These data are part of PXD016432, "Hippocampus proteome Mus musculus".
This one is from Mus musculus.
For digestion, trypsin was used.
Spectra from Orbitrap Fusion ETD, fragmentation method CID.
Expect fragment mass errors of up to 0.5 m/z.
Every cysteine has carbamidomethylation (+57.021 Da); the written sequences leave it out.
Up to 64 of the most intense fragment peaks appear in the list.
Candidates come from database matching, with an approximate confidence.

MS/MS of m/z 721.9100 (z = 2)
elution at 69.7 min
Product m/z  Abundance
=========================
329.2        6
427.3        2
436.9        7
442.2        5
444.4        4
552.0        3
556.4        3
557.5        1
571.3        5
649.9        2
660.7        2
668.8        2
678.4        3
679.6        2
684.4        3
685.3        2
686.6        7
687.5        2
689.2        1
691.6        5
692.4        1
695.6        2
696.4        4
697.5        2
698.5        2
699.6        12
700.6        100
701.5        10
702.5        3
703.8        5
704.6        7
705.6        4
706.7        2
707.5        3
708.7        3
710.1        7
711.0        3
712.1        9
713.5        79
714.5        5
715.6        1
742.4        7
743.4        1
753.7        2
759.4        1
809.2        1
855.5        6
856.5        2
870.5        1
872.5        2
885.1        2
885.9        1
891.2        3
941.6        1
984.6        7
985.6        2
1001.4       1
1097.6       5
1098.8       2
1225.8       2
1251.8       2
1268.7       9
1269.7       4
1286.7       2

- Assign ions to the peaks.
  1268.7	b10
984.6	y7-NH3
436.9	y6^2+
742.4	y5-NH3
855.5	y6-NH3
329.2	b3
1097.6	y8-NH3
571.3	b5
442.2	b4
444.4	y3
1269.7	b10 13C
556.4	y4-NH3
684.4	b6
856.5	y6-NH3 13C
985.6	y7-NH3 13C
872.5	y6
427.3	y3-NH3
1098.8	y8-NH3 13C
685.3	b6 13C
743.4	y5-NH3 13C
557.5	y4-NH3 13C
870.5	b7

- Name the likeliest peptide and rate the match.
  (carb)-TALLELWELRR
Estimated probability: 90%

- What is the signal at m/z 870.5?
  m/z 870.5 corresponds to b7, i.e. the first 7 residues (TALLELW), charge 1+.

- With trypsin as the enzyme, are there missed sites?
  1, namely after R10.

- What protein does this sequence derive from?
  Spectrin alpha chain, non-erythrocytic 1 (Sptan1, P16546), residues 450 to 460.

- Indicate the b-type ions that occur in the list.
  b3, b4, b5, b6, b7 and b10.